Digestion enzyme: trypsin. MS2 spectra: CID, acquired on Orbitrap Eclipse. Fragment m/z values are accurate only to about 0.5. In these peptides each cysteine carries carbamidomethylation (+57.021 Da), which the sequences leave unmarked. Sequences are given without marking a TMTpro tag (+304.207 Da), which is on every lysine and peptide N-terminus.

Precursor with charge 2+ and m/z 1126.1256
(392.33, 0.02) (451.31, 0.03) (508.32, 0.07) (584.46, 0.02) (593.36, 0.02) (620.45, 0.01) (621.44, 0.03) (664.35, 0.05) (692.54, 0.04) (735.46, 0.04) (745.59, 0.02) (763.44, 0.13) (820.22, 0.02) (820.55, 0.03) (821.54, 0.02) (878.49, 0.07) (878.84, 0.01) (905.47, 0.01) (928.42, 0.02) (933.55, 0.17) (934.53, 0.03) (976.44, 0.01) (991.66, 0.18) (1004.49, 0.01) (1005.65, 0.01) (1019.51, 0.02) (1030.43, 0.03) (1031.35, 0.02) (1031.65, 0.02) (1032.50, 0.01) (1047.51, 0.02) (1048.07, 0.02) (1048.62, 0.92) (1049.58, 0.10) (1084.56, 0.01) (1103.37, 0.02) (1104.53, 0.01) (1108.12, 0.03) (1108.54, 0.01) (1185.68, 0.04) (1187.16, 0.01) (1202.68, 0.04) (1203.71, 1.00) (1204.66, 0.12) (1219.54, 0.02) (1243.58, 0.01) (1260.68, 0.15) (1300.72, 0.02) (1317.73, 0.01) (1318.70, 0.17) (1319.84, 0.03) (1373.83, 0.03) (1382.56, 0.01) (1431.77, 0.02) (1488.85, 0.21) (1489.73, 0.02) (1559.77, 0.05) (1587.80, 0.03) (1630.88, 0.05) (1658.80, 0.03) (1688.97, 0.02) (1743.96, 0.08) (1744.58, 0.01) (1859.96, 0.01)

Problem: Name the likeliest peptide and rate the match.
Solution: SGNTVGIDPDLGEALGK, high, 99%

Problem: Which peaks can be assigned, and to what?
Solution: 451.31 (y1); 508.32 (y2); 621.44 (y3); 664.35 (b4); 692.54 (y4); 735.46 (a5); 763.44 (b5); 820.55 (b6); 821.54 (y5); 878.49 (y6); 933.55 (b7); 934.53 (b7 iso1); 991.66 (y7); 1030.43 (b8-H2O); 1031.35 (b8-H2O iso1); 1048.62 (b8); 1049.58 (b8 iso1); 1185.68 (y9-H2O); 1203.71 (y9); 1204.66 (y9 iso1); 1260.68 (b10); 1318.70 (y10); 1319.84 (y10 iso1); 1373.83 (b11); 1431.77 (y11); 1488.85 (y12); 1489.73 (y12 iso1); 1559.77 (b13); 1587.80 (y13); 1630.88 (b14); 1688.97 (y14); 1743.96 (b15)

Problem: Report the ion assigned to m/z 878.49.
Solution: m/z 878.49: y6, the last 6 residues (GEALGK), charge 1+.

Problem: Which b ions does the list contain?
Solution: b4, b5, b6, b7, b8, b10, b11, b13, b14 and b15.